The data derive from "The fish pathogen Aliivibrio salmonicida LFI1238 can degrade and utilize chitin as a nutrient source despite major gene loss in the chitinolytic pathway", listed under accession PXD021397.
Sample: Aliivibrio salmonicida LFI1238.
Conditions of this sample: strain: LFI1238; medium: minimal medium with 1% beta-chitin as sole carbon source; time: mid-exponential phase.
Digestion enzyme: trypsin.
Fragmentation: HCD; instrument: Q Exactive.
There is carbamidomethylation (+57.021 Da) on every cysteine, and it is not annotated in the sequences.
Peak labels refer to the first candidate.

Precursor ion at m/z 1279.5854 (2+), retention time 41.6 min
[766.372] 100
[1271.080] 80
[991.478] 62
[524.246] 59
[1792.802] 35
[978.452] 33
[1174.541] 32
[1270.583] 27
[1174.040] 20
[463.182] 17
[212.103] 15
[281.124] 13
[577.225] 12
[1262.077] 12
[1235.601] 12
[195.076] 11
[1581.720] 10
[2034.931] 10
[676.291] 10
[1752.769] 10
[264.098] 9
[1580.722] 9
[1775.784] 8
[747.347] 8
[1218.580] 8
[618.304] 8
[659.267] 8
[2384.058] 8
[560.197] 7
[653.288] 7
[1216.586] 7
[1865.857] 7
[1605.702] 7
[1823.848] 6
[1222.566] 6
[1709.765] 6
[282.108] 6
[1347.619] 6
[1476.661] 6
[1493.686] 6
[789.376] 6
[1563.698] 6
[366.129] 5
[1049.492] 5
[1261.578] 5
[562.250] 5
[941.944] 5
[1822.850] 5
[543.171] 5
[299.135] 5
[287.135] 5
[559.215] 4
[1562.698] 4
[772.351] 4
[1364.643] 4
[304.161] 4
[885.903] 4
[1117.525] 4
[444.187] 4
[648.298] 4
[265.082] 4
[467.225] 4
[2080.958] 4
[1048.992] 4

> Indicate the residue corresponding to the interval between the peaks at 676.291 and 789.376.
A gap of 113.085 fits leucine or isoleucine (L/I), residue mass 113.084.

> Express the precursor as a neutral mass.
A neutral mass of 2557.156 Da follows from (m/z − 1.00728) × 2.

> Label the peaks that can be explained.
766.37 y6; 1271.08 precursor-NH3 2+; 991.48 y16 2+; 524.25 y4; 1792.80 b15; 978.45 y8; 1174.54 y19 2+ 13C; 1270.58 precursor-H2O 2+; 1174.04 y19 2+; 463.18 internal PSYD; 212.10 b2; 281.12 b3-H2O; 577.23 b5; 1235.60 y10; 195.08 b2-NH3; 1581.72 b13 13C; 2034.93 b17; 676.29 b6; 1752.77 y14-NH3; 1580.72 b13; 1775.78 b15-NH3; 747.35 y12 2+; 1218.58 y10-NH3; 618.30 y10 2+; 659.27 b6-NH3; 2384.06 b20; 560.20 b5-NH3; 653.29 y5; 1865.86 y15-NH3; 1605.70 y13-NH3; 1222.57 y20 2+; 282.11 b3-NH3; 1347.62 y11-NH3; 1476.66 y12-NH3; 1493.69 y12; 789.38 b7; 1563.70 b13-NH3; 366.13 internal SYD; 1049.49 y17 2+ 13C; 562.25 internal PSYDV; 941.94 y15 2+; 299.14 b3; 287.14 y2-NH3; 559.22 b5-H2O; 1562.70 b13-H2O; 772.35 b7-NH3; 1364.64 y11; 304.16 y2; 1117.53 y9-NH3; 444.19 b4-H2O; 648.30 a6; 467.23 y3; 1048.99 y17 2+

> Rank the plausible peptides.
NPSYDVLFEEETRPDLEGYER (99%)

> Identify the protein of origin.
Phosphoenolpyruvate carboxykinase (ATP) (pckA, B6EGP7), residues 28 to 48.

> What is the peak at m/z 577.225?
The annotation at m/z 577.225 is b5, which stands for the first 5 residues (NPSYD), charge 1+.

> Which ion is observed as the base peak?
Assignment for m/z 766.372: y6, i.e. the last 6 residues (LEGYER), charge 1+.